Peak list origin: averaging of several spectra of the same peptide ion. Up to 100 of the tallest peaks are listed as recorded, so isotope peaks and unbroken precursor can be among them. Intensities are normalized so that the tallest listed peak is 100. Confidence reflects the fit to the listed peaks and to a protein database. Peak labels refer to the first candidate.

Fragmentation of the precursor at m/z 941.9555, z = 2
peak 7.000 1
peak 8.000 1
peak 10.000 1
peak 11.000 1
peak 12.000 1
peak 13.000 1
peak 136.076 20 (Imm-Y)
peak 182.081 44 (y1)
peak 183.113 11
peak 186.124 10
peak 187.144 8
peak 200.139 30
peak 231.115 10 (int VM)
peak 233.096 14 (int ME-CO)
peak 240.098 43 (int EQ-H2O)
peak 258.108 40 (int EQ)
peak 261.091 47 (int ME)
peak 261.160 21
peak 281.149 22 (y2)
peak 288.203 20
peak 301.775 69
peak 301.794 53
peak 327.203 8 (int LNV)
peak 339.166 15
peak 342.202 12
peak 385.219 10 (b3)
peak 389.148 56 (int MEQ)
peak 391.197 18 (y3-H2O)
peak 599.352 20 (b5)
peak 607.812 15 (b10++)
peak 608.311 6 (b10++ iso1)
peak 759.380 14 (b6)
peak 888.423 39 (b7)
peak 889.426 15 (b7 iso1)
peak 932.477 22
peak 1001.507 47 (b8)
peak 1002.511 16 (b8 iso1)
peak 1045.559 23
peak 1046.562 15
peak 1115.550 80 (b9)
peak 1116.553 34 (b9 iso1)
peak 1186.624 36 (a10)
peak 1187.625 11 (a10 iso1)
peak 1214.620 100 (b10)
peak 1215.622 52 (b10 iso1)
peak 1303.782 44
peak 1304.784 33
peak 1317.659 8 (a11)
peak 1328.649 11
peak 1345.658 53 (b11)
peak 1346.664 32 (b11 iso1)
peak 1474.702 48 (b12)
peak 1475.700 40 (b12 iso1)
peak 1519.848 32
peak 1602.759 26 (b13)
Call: RLDTLC(cam)ELNVMEQVY
How sure: secure, 99%
Elemental formula: C80H131N21O27S2

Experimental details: Material from Escherichia coli was analysed. For these spectra the fragmentation method was HCD.